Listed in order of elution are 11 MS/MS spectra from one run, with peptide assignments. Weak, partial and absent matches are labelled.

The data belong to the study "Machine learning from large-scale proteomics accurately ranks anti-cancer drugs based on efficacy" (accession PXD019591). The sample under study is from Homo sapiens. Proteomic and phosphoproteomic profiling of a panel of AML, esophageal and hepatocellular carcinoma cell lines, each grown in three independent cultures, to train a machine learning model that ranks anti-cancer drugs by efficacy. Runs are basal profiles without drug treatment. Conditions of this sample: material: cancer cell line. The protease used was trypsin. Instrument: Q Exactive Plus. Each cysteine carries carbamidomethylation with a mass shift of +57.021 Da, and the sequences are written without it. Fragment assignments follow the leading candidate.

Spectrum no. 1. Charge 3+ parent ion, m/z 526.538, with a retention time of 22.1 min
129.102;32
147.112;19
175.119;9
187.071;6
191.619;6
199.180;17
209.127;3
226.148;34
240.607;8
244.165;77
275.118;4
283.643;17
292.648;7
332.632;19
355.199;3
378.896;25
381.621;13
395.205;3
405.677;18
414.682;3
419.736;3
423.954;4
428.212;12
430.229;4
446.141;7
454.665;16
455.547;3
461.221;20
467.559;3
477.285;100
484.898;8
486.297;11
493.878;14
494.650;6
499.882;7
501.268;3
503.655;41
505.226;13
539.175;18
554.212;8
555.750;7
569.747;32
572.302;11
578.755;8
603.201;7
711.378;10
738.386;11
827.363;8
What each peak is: 147.112 is y1, 244.165 is y2, 430.229 is y4, 501.268 is y5, 572.302 is y6, 240.607 is b3^2, 381.621 is b5^2, 446.141 is b6^2, 503.655 is b7^2, 539.175 is b8^2, 603.201 is b10^2, 129.102 is y1-18, 355.199 is y3-18, 191.619 is b3-98^2, 275.118 is b4-98^2, 332.632 is b5-98^2, 454.665 is b7-98^2, 494.650 is b7-18^2, 554.212 is b10-98^2, 493.878 is precursor-98^3
Peptide call: RRS[Phospho]S[Phospho]DEDAAGEPK 99%
Mods: phosphorylation on S3 and phosphorylation on S4; Calculated mass: 1576.5920 Da; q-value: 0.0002; Source protein: DNA-directed RNA polymerase III subunit RPC3 (POLR3C, Q9BUI4); Observed mass: 1576.592 Da

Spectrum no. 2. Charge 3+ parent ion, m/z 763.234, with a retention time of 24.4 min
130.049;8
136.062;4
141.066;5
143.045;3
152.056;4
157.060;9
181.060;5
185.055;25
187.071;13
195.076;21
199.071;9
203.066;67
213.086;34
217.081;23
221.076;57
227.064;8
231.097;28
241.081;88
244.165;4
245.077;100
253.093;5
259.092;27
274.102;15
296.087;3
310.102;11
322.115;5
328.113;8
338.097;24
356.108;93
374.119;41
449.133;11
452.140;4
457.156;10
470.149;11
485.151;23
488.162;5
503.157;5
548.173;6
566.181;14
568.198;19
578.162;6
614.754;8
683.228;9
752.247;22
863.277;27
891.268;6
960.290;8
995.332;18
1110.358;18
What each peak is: 221.076 is y2, 259.092 is b2, 374.119 is b3, 503.157 is b4, 203.066 is y2-18, 274.102 is y3-18, 328.113 is y6-18^2, 241.081 is b2-18, 356.108 is b3-18, 485.151 is b4-18, 231.097 is a2, 187.071 is internal AD, 217.081 is internal ED-28, 227.064 is internal ED-18, 245.077 is internal ED, 253.093 is internal DH, 488.162 is internal DEEN
Peptide call: EEDEENDNDNES[Phospho]DHDEADS 50%; alternatively EEDEENDNDNESDHDEADS[Phospho] 10%
Positional isomers that this scan does not fully resolve.
Observed mass: 2286.680 Da

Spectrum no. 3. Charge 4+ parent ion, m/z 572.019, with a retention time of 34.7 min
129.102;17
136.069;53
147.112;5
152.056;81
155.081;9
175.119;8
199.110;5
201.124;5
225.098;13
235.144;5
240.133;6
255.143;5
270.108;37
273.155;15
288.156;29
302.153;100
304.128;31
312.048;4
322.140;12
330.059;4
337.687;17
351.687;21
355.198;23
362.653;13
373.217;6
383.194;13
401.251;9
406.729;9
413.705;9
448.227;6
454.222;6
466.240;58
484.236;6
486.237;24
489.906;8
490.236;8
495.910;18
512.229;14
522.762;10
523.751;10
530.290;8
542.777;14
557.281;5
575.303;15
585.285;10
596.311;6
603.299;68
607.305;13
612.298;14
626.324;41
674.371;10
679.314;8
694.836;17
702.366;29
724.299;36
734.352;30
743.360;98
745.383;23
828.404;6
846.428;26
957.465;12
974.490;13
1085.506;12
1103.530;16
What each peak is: 147.112 is y1, 225.098 is b2, 466.240 is b4, 603.299 is b5, 302.153 is b5^2, 702.366 is b6, 351.687 is b6^2, 486.237 is b9^2, 542.777 is b10^2, 607.305 is b11^2, 129.102 is y1-18, 273.155 is y3-98, 401.251 is y4-98, 530.290 is y5-98, 745.383 is y7-98, 846.428 is y8-98, 974.490 is y9-98, 1103.530 is y10-98, 694.836 is y13-98^2, 743.360 is y14-98^2, 448.227 is b4-18, 585.285 is b5-18, 575.303 is a5, 674.371 is a6, 155.081 is internal PG, 201.124 is internal SI, 270.108 is internal PGD, 383.194 is internal PGDI
Peptide call: HSIQHVPGDIEQTSQEKGS[Phospho]K 98%
Mods: phosphorylation on S19; Calculated mass: 2284.0485 Da; Source protein: Rap guanine nucleotide exchange factor 6 (RAPGEF6, Q8TEU7); Observed mass: 2284.047 Da

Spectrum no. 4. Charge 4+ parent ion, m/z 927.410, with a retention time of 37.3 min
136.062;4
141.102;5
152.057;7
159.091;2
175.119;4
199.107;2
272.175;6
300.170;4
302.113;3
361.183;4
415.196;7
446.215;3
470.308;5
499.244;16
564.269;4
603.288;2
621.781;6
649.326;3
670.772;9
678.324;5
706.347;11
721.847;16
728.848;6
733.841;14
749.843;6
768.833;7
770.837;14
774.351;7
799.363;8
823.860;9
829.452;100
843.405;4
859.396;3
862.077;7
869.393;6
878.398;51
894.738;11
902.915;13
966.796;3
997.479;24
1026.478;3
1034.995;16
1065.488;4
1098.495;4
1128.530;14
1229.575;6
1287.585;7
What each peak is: 175.119 is y1, 649.326 is y7, 706.347 is y8, 843.405 is y9, 997.479 is y11, 499.244 is y11^2, 770.837 is y16^2, 823.860 is y34^4, 300.170 is b2, 415.196 is b3, 774.351 is b23^3, 721.847 is y16-98^2, 1287.585 is y28-98^2, 1034.995 is b21-98^2, 272.175 is a2, 902.915 is precursor-98^4, 159.091 is W immonium
Peptide call: IWDPTPSHTPAGAATPGRGDT[Phospho]PGHAT[Phospho]PGHGGATSSAR 40%; alternatively IWDPTPSHTPAGAAT[Phospho]PGRGDTPGHAT[Phospho]PGHGGATSSAR 20%; alternatively IWDPT[Phospho]PSHTPAGAATPGRGDTPGHAT[Phospho]PGHGGATSSAR 10%; alternatively IWDPTPSHT[Phospho]PAGAATPGRGDTPGHAT[Phospho]PGHGGATSSAR 10%
Positional isomers that this scan does not fully resolve.
Source protein: Splicing factor 3B subunit 1 (SF3B1, O75533); Observed mass: 3705.611 Da

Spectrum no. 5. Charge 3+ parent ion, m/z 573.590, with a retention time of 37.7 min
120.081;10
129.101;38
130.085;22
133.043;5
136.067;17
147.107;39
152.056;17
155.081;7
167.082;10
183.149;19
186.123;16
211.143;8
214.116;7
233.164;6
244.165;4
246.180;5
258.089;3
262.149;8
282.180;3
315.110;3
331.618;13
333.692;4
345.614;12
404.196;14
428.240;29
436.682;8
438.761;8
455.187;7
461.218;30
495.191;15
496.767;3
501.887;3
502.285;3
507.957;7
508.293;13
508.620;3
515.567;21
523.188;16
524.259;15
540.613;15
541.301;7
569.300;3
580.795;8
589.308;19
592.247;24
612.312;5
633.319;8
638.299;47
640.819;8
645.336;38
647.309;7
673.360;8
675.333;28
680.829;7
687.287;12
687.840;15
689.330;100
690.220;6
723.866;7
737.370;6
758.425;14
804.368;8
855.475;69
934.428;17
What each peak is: 404.196 is y3, 461.218 is y4, 645.336 is y6, 758.425 is y7, 855.475 is y8, 428.240 is y8^2, 496.767 is y9^2, 612.312 is y12^2, 640.819 is y13^2, 515.567 is y15^3, 129.101 is y1-18, 130.085 is y1-17, 675.333 is y14-98^2, 723.866 is y15-98^2, 580.795 is b13-98^2, 282.180 is internal PLA, 315.110 is internal GPC, 133.043 is C(cam) immonium
Peptide call: SSPS[Phospho]GSSGHPLALGPCK 90%; alternatively SS[Phospho]PSGSSGHPLALGPCK 10%
Positional isomers that this scan does not fully resolve.
Mods: phosphorylation on S4; Calculated mass: 1717.7495 Da; Source protein: Adhesion G protein-coupled receptor A2 (ADGRA2, Q96PE1); Observed mass: 1717.748 Da

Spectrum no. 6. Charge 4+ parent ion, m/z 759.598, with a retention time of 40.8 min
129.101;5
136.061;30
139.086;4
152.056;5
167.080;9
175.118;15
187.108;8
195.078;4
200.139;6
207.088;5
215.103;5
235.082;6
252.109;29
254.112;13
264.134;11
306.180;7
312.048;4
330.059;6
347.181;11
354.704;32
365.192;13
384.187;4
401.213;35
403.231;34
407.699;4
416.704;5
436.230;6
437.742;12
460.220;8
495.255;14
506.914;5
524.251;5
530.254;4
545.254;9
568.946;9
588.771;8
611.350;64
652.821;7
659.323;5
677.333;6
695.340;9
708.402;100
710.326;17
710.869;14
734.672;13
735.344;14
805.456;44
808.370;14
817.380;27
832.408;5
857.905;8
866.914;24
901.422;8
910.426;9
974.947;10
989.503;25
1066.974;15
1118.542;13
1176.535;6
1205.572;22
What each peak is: 175.118 is y1, 401.213 is y3, 611.350 is y5, 306.180 is y5^2, 708.402 is y6, 354.704 is y6^2, 805.456 is y7, 403.231 is y7^2, 252.109 is b2, 365.192 is b3, 436.230 is b4, 695.340 is b7, 832.408 is b8, 416.704 is b8^2, 460.220 is b9^2, 524.251 is b11^2, 1176.535 is b12, 588.771 is b12^2, 652.821 is b13^2, 710.326 is b14^2, 506.914 is b15^3, 817.380 is b16^2, 545.254 is b16^3, 866.914 is b17^2, 910.426 is b18^2, 974.947 is b19^2, 384.187 is y3-17, 437.742 is y8-98^2, 989.503 is y9-98, 495.255 is y9-98^2, 1118.542 is y10-98, 1205.572 is y11-98, 235.082 is b2-17, 347.181 is b3-18, 677.333 is b7-18, 407.699 is b8-18^2, 901.422 is b9-18, 808.370 is b16-18^2, 857.905 is b17-18^2, 1066.974 is b21-98^2, 187.108 is internal VS, 215.103 is internal DV
Peptide call: HNIAGTTHSGAEKDVDVSEDS[Phospho]PPPLPER 99%
Mods: phosphorylation on S21; Calculated mass: 3034.3669 Da; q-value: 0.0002; Source protein: Tyrosine-protein phosphatase non-receptor type 12 (PTPN12, Q05209); Observed mass: 3034.363 Da

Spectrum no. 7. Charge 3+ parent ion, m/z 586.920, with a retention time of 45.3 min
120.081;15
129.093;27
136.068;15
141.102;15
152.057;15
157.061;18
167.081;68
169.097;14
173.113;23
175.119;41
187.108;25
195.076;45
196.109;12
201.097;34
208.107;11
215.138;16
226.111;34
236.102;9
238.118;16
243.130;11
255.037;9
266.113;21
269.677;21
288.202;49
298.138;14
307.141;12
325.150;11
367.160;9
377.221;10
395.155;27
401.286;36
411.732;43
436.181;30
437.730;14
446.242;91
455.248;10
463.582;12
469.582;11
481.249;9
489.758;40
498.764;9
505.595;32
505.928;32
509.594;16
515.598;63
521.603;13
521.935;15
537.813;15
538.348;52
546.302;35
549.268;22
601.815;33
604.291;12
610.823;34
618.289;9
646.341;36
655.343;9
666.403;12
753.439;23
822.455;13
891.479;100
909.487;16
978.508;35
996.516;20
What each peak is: 175.119 is y1, 288.202 is y2, 401.286 is y3, 538.348 is y4, 269.677 is y4^2, 666.403 is y5, 753.439 is y6, 377.221 is y6^2, 604.291 is y10^2, 255.037 is b2, 822.455 is y7-98, 411.732 is y7-98^2, 909.487 is y8-98, 455.248 is y8-98^2, 996.516 is y9-98, 498.764 is y9-98^2, 655.343 is y12-98^2, 157.061 is b2-98, 325.150 is b4-98, 298.138 is internal PAE
Peptide call: SS[Phospho]PAELSSS[Phospho]SQHLLR 70%; alternatively S[Phospho]SPAELSSS[Phospho]SQHLLR 25%
Positional isomers that this scan does not fully resolve.
Source protein: GRB2-associated-binding protein 2 (GAB2, Q9UQC2); Observed mass: 1757.738 Da

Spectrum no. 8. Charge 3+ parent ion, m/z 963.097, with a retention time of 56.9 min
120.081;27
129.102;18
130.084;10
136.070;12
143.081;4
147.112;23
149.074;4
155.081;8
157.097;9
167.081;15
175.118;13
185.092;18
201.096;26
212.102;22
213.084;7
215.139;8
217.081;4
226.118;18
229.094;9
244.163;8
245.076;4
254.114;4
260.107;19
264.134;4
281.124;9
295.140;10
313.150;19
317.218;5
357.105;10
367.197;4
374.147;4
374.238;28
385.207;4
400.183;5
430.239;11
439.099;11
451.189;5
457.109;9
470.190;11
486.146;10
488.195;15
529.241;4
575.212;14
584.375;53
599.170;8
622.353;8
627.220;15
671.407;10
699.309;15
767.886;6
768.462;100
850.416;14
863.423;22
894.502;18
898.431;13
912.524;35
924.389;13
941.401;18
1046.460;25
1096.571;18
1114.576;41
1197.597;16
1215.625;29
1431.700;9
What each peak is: 147.112 is y1, 317.218 is y3, 374.238 is y4, 244.163 is y5^2, 584.375 is y6, 671.407 is y7, 768.462 is y8, 912.524 is y10, 1114.576 is y12, 1215.625 is y13, 260.107 is b2, 374.147 is b3, 488.195 is b4, 1046.460 is b10, 129.102 is y1-18, 130.084 is y1-17, 894.502 is y10-18, 1096.571 is y12-18, 1197.597 is y13-18, 1431.700 is y15-98, 470.190 is b4-18, 941.401 is b9-18, 157.097 is internal SP-28, 167.081 is internal SP-18, 185.092 is internal SP, 201.096 is internal NN-28, 212.102 is internal PN, 229.094 is internal NN, 295.140 is internal PNT-18, 313.150 is internal PNT, 385.207 is internal SPSI, 400.183 is internal SPNT, 627.220 is internal PNTS[Phospho]F, 120.081 is F immonium
Peptide call: MQNNSSPSISPNTS[Phospho]FTSDGSPSPLGGIK 55%; alternatively MQNNSS[Phospho]PSISPNTSFTSDGSPSPLGGIK 15%; alternatively MQNNSSPSISPNT[Phospho]SFTSDGSPSPLGGIK 10%; alternatively MQNNSSPSIS[Phospho]PNTSFTSDGSPSPLGGIK 5%
Positional isomers that this scan does not fully resolve.
Source protein: 5'-3' exoribonuclease 2 (XRN2, Q9H0D6); Observed mass: 2886.269 Da

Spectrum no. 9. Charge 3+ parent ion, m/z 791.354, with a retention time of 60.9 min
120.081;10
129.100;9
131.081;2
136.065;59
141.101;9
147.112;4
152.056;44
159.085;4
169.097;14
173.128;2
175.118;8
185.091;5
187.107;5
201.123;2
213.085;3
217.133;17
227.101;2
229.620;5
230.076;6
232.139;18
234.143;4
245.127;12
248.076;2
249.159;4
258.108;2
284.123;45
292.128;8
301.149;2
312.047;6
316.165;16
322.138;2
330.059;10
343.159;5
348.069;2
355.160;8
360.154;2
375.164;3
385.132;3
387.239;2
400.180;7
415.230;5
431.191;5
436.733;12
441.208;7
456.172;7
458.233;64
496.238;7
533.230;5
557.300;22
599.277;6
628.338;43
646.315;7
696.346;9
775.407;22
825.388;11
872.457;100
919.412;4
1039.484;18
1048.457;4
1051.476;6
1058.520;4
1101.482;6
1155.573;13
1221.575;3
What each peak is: 175.118 is y1, 232.139 is y2, 458.233 is y4, 229.620 is y4^2, 557.300 is y5, 628.338 is y6, 775.407 is y7, 872.457 is y8, 436.733 is y8^2, 1058.520 is y10, 1155.573 is y11, 322.138 is b3, 441.208 is y4-17, 533.230 is b5-98, 646.315 is b6-98, 919.412 is b9-98, 1048.457 is b10-98, 131.081 is a2, 141.101 is internal AP-28, 169.097 is internal AP, 185.091 is internal DP-28, 213.085 is internal DP, 217.133 is internal PF-28, 227.101 is internal PE, 245.127 is internal PF, 284.123 is internal PAD, 292.128 is internal YQ, 316.165 is internal PFA, 355.160 is internal APAD, 360.154 is internal DPF, 415.230 is internal PFAV, 431.191 is internal ADPF, 599.277 is internal PADPFA, 120.081 is F immonium
Peptide call: SAYQT[Phospho]IDSAEAPADPFAVPEGR 55%; alternatively SAYQTIDS[Phospho]AEAPADPFAVPEGR 35%; alternatively S[Phospho]AYQTIDSAEAPADPFAVPEGR 5%
Positional isomers that this scan does not fully resolve.
Source protein: Type-1 angiotensin II receptor-associated protein (AGTRAP, Q6RW13); Observed mass: 2371.040 Da

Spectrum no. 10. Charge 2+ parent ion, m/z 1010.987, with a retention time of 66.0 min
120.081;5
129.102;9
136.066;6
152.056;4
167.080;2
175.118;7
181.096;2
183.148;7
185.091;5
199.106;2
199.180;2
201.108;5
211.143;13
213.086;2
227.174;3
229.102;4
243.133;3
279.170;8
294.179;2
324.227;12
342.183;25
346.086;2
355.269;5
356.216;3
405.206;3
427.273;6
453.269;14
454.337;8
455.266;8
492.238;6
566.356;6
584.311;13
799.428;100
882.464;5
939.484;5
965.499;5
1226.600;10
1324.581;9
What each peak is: 175.118 is y1, 405.206 is y3, 492.238 is y4, 799.428 is y7, 1324.581 is y12, 229.102 is b2, 342.183 is b3, 455.266 is b4, 584.311 is b5, 882.464 is y8-98, 1226.600 is y12-98, 201.108 is a2, 427.273 is a4, 183.148 is internal PL-28, 199.180 is internal LL-28, 211.143 is internal PL, 227.174 is internal LL, 243.133 is internal LE, 324.227 is internal PLL, 356.216 is internal LLE, 453.269 is internal PLLE, 566.356 is internal PLLEL
Peptide call: MPLLELGGETT[Phospho]PPLSTER 95%
Mods: phosphorylation on T11; Calculated mass: 2019.9588 Da; Source protein: Beta/gamma crystallin domain-containing protein 1 (CRYBG1, Q9Y4K1); Observed mass: 2019.959 Da

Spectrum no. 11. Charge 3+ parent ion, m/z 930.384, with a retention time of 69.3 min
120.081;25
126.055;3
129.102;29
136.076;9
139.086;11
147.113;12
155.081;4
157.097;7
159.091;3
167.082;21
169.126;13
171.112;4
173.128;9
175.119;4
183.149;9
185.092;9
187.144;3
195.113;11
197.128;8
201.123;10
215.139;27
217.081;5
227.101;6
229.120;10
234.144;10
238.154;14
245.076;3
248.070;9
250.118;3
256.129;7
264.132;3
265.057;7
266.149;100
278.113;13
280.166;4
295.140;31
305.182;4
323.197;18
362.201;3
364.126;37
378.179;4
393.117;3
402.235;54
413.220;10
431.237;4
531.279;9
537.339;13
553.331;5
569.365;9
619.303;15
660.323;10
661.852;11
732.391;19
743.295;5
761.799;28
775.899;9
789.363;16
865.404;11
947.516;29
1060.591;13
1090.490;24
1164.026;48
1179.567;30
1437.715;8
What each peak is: 147.113 is y1, 234.144 is y2, 362.201 is y3, 619.303 is y5, 732.391 is y6, 947.516 is y8, 1060.591 is y9, 661.852 is y11^2, 1437.715 is y12, 775.899 is y13^2, 265.057 is b2, 364.126 is b3, 129.102 is y1-18, 167.082 is b2-98, 266.149 is b3-98, 413.220 is b4-98, 120.081 is F immonium
Peptide call: S[Phospho]PVFSDEDS[Phospho]DLDFDISKLEQQSK 65%; alternatively S[Phospho]PVFS[Phospho]DEDSDLDFDISKLEQQSK 30%
Positional isomers that this scan does not fully resolve.
Source protein: U3 small nucleolar ribonucleoprotein protein MPP10 (MPHOSPH10, O00566); Observed mass: 2788.130 Da